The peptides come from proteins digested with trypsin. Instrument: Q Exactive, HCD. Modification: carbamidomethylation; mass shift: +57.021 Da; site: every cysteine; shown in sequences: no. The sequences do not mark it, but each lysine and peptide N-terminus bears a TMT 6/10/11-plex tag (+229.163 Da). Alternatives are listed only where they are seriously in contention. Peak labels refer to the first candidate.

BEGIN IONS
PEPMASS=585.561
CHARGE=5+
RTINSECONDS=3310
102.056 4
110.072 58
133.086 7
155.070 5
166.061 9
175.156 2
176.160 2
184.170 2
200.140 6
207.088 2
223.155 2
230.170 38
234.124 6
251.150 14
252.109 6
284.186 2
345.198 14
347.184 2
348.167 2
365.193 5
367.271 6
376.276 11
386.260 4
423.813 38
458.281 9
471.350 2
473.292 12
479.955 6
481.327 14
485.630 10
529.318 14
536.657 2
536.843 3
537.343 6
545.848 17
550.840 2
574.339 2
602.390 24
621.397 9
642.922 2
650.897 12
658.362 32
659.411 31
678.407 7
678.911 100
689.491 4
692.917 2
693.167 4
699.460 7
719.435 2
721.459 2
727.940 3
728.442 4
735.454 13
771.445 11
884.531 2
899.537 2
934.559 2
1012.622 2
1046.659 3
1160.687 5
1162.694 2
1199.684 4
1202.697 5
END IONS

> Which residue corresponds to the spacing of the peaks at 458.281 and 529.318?
gap=71.037; residue=alanine (A); residue mass=71.037

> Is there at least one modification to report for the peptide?
No modification to report.

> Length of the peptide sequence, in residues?
Residues: 17.

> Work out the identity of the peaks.
376.28 y1, 367.27 y2 2+, 423.81 y3 2+, 481.33 y4 2+, 545.85 y5 2+, 602.39 y6 2+, 659.41 y7 2+, 727.94 y8 2+, 485.63 y8 3+, 345.20 b1, 458.28 b2, 529.32 b3, 658.36 b4, 771.45 b5, 884.53 b6, 621.40 b7 2+, 678.91 b8 2+, 735.45 b9 2+, 574.34 b11 3+, 536.84 y5-H2O 2+, 650.90 y7-NH3 2+, 719.44 y8-NH3 2+, 223.16 IH-CO internal, 251.15 IH internal, 252.11 HN internal, 365.19 IHN internal, 471.35 IK internal, 473.29 KD internal, 699.46 IIKD internal, 102.06 immonium E, 110.07 immonium H, 230.17 intact tag, 728.44 y8 2+ isotope

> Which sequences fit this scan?
#1 DIAEIIKDIHNLEDIKK: 99%